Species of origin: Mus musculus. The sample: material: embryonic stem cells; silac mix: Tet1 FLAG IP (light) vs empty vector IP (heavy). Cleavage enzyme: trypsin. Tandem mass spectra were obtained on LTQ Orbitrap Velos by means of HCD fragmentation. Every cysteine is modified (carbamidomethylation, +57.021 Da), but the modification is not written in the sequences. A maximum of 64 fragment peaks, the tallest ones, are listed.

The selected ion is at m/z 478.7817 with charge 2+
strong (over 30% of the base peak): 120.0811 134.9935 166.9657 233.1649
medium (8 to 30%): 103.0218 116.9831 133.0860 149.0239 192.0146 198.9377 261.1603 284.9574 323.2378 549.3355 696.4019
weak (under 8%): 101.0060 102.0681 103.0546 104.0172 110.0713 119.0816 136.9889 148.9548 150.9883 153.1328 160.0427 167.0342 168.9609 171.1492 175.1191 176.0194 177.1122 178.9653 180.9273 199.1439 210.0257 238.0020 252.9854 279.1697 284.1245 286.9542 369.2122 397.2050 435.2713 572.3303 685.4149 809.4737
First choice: FLFPEGIK[Label:13C(6)] [likely]
Precursor neutral mass: 955.549 Da
Fragment ions:
* 153.1328 = y1
* 323.2378 = y3
* 549.3355 = y5
* 696.4019 = y6
* 261.1603 = b2
* 233.1649 = a2
* 284.1245 = internal PEG
* 397.2050 = internal PEGI
* 120.0811 = immonium F